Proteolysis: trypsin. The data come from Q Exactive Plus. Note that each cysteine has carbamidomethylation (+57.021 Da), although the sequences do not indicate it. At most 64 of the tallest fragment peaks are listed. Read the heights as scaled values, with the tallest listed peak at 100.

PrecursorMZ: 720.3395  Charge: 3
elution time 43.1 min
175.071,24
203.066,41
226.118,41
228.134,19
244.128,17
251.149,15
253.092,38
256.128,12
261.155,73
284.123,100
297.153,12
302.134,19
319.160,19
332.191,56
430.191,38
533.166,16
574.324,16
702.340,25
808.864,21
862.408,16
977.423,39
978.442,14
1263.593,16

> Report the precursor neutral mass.
2157.997 Da, calculated as (m/z − 1.00728) × 3.

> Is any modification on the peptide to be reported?
None to report.

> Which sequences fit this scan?
DSVQIHDTTGKDCQEIANK
Match probability: 99%
Could also be: none

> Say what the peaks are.
  261.155 y2+
  332.191 y3+
  574.324 y5+
  862.408 y7+
  977.423 y8+
  1263.593 y11+
  808.864 y14++
  203.066 b2+
  302.134 b3+
  430.191 b4+
  244.128 y2-NH3+
  284.123 b3-H2O+
  175.071 a2+
  228.134 int VQ
  251.149 int IH
  253.092 int HD
  533.166 int DCQE

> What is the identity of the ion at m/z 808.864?
It is y14++ at m/z 808.864: the last 14 residues (HDTTGKDCQEIANK), charge 2+.

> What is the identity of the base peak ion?
The ion observed at m/z 284.123 is b3-H2O+. It represents the first 3 residues (DSV), charge 1+ after loss of water.

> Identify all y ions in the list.
y2, y3, y5, y7, y8, y11 and y14.